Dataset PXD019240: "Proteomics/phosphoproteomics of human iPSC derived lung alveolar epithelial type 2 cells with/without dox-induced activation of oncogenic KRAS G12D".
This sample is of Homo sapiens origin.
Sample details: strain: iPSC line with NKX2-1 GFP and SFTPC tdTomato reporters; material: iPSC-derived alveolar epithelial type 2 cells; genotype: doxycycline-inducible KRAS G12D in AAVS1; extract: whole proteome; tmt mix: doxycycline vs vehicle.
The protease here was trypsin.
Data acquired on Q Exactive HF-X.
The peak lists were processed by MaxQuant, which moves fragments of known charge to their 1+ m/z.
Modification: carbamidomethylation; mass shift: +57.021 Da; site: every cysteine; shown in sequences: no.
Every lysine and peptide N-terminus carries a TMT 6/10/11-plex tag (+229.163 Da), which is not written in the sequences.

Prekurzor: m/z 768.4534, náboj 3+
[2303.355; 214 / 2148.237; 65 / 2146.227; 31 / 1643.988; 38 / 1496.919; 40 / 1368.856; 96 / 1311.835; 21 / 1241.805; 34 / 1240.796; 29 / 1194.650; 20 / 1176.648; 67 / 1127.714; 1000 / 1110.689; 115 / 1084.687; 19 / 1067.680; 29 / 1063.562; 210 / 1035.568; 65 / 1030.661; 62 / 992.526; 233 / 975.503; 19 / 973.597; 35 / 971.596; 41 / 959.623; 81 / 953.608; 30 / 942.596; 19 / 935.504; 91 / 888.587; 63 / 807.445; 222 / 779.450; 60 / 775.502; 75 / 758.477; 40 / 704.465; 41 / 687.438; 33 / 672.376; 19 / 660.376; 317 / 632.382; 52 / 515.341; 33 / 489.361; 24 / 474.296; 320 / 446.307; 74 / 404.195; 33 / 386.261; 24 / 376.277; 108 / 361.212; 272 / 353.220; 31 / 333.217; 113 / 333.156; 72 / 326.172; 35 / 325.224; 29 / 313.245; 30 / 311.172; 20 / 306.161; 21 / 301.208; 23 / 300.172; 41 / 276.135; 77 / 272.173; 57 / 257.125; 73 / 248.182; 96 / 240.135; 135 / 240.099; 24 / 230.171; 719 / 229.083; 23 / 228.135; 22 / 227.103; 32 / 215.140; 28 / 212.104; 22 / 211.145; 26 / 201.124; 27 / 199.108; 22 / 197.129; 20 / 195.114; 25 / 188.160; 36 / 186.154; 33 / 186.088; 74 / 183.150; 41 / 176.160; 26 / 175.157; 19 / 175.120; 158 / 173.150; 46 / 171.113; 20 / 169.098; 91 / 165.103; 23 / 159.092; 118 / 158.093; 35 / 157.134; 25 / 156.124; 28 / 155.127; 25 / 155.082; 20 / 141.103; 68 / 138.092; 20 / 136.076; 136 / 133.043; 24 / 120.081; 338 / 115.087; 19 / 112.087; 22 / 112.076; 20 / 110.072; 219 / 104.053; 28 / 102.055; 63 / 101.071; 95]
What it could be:
  MLWFQGAIPAAIATAKR (near certain, 99%)
Modifications: only the fixed ones
Chemical formula: C102[13C]8H177N25[15N]2O24S
Calculated mass: 2302.3390 Da
Precursor error: -0.3 ppm
Bond coverage: 14 of 16
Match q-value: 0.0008
From protein: UBX domain-containing protein 4 (UBXN4, Q92575)
Protein positions: 1-17
Species: Homo sapiens
Order not fixed by the main ion series: T14-K16
Peaks accounted for: 1127.714 -> y9, 230.171 -> cleaved tag, 120.081 -> F immonium, 474.296 -> b2, 660.376 -> b3, 361.212 -> b1, 992.526 -> b6, 807.445 -> b4, 2303.355 -> precursor, 1063.562 -> b7, 175.120 -> y1, 240.135 -> int. PAA, 159.092 -> W immonium, 1110.689 -> y9-NH3, 333.217 -> a1, 1368.856 -> y12, 101.071 -> Q immonium, 935.504 -> b5, 169.098 -> int. PA, 959.623 -> y7, 276.135 -> int. FQ, 775.502 -> y5, 186.088 -> int. QG, 257.125 -> int. QGA, 333.156 -> int. FQG, 141.103 -> int. PA-CO, 1176.648 -> b8, 1035.568 -> a7, 888.587 -> y6, 1030.661 -> y8, 779.450 -> a4, 632.382 -> a3, 183.150 -> int. IP-CO, 704.465 -> y4, 300.172 -> int. LW, 1496.919 -> y13, 758.477 -> y5-NH3, 1643.988 -> y14, 158.093 -> y1-NH3, 1241.805 -> y10 isotope, 687.438 -> y4-NH3, 404.195 -> int. FQGA, 353.220 -> int. AIPA, 1240.796 -> y10, 104.053 -> M immonium, 211.145 -> int. IP, 112.087 -> R-NH3 immonium, 1311.835 -> y11, 942.596 -> y7-NH3, 975.503 -> b6-NH3